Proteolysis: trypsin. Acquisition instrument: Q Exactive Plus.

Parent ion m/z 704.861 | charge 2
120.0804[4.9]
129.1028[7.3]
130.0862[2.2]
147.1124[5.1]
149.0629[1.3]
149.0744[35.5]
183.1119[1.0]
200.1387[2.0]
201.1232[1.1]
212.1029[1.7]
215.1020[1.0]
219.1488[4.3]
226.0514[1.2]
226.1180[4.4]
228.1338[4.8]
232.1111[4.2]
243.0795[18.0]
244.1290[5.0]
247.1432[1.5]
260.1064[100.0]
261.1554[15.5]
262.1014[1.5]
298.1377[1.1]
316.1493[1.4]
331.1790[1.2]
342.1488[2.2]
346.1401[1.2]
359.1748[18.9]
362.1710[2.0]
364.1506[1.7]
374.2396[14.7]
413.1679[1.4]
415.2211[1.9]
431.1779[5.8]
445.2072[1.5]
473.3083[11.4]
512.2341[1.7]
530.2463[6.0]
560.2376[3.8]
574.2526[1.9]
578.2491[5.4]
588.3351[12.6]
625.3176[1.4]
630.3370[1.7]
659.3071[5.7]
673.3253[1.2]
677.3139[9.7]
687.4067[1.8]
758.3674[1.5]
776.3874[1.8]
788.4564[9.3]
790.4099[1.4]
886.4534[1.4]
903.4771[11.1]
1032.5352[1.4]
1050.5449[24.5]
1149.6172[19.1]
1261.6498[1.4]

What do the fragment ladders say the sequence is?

The neutral mass calculated from the precursor m/z 704.861 and charge 2+ is 1407.707 Da.

y-ion ladder, read starting at the C-terminus, from H2O plus a proton (19.018):
y1 147.1124: +128.0946 = K
y2 261.1554: +114.0430 = N
y3 374.2396: +113.0842 = L/I
y4 473.3083: +99.0687 = V
y5 588.3351: +115.0268 = D
y6 687.4067: +99.0716 = V
y7 788.4564: +101.0497 = T
y8 903.4771: +115.0207 = D
y9 1050.5449: +147.0678 = F
y10 1149.6172: +99.0723 = V
Difference between MH+ and the last y ion: 259.10 = possibly C(+57.02) + V, or M + Q

We read the b series from the N-terminus, starting from a proton (1.007):
b2 260.1064: +259.0991 = possibly C(+57.02) + V, or M + Q
b3 359.1748: +99.0684 = V

Putting the steps together: [259.0991]VFDTVDVLNK. This is not a full sequence. L stands for leucine or isoleucine, which have the same mass.

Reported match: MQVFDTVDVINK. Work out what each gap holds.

- MQ: calculated 259.099, observed 259.0991
Calculated mass 1407.707 Da; observed 1407.707 Da.

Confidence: high, 99%
Assignments:
m/z 147.1124: y1 +K
m/z 261.1554: y2 +N
m/z 374.2396: y3 +I
m/z 473.3083: y4 +V
m/z 588.3351: y5 +D
m/z 687.4067: y6 +V
m/z 788.4564: y7 +T
m/z 903.4771: y8 +D
m/z 1050.5449: y9 +F
m/z 1149.6172: y10 +V
m/z 260.1064: b2 +MQ
m/z 359.1748: b3 +V
m/z 129.1028: y1-H2O
m/z 130.0862: y1-NH3
m/z 244.1290: y2-NH3
m/z 886.4534: y8-NH3
m/z 1032.5352: y9-H2O
m/z 630.3370: y11-H2O²⁺
m/z 243.0795: b2-NH3
m/z 342.1488: b3-NH3
m/z 232.1111: a2
m/z 331.1790: a3
m/z 183.1119: internal-TV-H2O
m/z 200.1387: internal-QV-CO
m/z 201.1232: internal-TV
m/z 215.1020: internal-VD
m/z 219.1488: internal-VF-CO
m/z 228.1338: internal-QV
m/z 247.1432: internal-VF
m/z 298.1377: internal-DTV-H2O
m/z 316.1493: internal-DTV
m/z 346.1401: internal-FDT-H2O
m/z 362.1710: internal-VFD
m/z 364.1506: internal-FDT
m/z 415.2211: internal-TVDV
m/z 431.1779: internal-DTVD
m/z 120.0804: F immonium